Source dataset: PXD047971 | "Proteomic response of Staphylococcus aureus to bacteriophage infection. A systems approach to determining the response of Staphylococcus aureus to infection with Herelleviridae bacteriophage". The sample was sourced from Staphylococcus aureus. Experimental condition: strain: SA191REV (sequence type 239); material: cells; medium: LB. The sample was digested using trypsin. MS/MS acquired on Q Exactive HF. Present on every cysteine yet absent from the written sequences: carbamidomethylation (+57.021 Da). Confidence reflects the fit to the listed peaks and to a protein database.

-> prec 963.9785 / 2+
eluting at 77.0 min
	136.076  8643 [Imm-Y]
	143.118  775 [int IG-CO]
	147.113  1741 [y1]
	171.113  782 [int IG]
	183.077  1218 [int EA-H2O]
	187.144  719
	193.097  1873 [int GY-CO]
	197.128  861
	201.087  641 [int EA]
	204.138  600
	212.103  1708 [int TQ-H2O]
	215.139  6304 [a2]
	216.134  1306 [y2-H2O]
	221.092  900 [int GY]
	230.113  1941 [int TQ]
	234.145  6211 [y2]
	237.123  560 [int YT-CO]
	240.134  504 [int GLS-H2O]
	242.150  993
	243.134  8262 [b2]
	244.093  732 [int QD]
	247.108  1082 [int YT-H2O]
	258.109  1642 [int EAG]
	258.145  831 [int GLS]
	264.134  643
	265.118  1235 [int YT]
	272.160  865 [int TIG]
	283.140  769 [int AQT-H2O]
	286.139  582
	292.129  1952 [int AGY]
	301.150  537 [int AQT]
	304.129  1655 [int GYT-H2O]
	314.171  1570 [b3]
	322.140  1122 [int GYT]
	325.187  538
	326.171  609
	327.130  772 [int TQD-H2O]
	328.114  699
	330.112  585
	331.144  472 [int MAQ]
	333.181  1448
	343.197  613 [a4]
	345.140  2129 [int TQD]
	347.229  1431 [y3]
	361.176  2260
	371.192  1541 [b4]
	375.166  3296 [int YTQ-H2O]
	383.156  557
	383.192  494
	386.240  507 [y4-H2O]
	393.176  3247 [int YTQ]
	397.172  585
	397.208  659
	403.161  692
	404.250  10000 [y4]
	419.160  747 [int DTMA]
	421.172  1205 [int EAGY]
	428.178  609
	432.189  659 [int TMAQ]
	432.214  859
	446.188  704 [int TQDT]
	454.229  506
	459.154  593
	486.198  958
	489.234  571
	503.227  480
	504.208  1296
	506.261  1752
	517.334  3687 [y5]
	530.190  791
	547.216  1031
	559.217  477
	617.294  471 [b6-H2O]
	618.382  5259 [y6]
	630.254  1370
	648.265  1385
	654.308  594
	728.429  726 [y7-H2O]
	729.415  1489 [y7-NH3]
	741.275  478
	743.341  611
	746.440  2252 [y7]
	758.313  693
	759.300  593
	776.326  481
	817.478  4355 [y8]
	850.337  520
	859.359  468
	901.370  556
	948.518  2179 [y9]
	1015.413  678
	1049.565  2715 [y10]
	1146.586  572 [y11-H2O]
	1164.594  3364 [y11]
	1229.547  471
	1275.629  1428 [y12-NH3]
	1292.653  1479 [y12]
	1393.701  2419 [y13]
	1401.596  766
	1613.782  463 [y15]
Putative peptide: IEAGYTQDTMAQTIGLSK
Assignment confidence: very strong, 99%
Chemical formula: C82H135N21O30S; Error: +1.0 ppm; Share of listed intensity explained: 78%; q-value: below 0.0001; Precursor neutral mass: 1925.942 Da; Order not fixed by the main ion series: I1-E2